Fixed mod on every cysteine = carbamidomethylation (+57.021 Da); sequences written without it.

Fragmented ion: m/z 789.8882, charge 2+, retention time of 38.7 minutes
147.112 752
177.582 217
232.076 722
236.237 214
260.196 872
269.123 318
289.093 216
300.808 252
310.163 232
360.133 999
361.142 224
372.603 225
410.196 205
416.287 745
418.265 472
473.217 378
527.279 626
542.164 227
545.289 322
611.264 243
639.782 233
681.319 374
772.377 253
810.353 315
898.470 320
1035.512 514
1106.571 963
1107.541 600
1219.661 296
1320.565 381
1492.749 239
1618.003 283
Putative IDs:
1. ACQIAHEHTDGVIK [99%]
Modified residues: only the fixed ones | Error: -0.1 ppm | Intensity explained: 55% | Bond coverage: 9 of 13 | Measured neutral mass: 1577.762 Da
Marked peaks: 147.112 -> y1, 260.196 -> y2, 416.287 -> y4, 898.470 -> y8, 1035.512 -> y9, 1106.571 -> y10, 1219.661 -> y11, 232.076 -> b2, 360.133 -> b3, 473.217 -> b4, 681.319 -> b6, 810.353 -> b7

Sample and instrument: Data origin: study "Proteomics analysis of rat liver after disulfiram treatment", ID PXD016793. Origin (species): Rattus norvegicus. Conditions of this sample: strain: Sprague-Dawley; material: liver; treatment: none (standard diet alone); dose: 0 mg/kg body weight; medium: standard diet; time: 12 weeks. Digestion of the proteins employed trypsin. The peptide ions were fragmented by HCD; the mass spectrometer was Q Exactive.